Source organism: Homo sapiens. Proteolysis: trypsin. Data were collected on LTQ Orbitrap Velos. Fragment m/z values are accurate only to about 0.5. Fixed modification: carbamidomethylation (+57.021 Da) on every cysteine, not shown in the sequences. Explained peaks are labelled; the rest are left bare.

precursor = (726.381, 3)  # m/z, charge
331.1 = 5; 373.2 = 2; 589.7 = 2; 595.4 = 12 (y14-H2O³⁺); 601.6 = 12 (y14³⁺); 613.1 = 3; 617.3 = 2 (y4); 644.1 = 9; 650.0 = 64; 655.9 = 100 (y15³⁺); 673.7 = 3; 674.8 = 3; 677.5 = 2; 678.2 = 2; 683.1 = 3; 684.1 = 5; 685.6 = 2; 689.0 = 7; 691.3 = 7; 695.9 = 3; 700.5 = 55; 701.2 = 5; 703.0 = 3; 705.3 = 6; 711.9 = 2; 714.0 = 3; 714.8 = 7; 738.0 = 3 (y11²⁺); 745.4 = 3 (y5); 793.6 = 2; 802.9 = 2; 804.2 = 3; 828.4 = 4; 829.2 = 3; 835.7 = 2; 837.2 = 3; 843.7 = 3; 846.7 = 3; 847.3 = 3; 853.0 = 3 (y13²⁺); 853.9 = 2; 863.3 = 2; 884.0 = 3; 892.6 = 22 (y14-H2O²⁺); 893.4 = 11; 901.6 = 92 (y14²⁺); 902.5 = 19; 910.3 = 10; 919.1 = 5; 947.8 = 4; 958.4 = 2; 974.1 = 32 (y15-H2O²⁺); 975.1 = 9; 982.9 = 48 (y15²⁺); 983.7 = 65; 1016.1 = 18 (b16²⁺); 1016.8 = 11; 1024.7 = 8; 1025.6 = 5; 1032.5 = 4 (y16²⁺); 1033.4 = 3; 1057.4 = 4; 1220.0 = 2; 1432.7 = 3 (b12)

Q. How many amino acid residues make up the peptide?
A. It contains 17 residues.

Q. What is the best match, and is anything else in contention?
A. IVYPTEKVNCLDKFWHK, probability 99%

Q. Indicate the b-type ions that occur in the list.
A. b12 and b16.

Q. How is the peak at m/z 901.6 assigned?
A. Ion y14²⁺ is the peak at m/z 901.6: the last 14 residues (PTEKVNCLDKFWHK), charge 2+.

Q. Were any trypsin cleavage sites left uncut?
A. The count is 2, after K7 and K13.

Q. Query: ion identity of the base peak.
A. The annotation at m/z 655.9 is y15³⁺, which stands for the last 15 residues (YPTEKVNCLDKFWHK), charge 3+.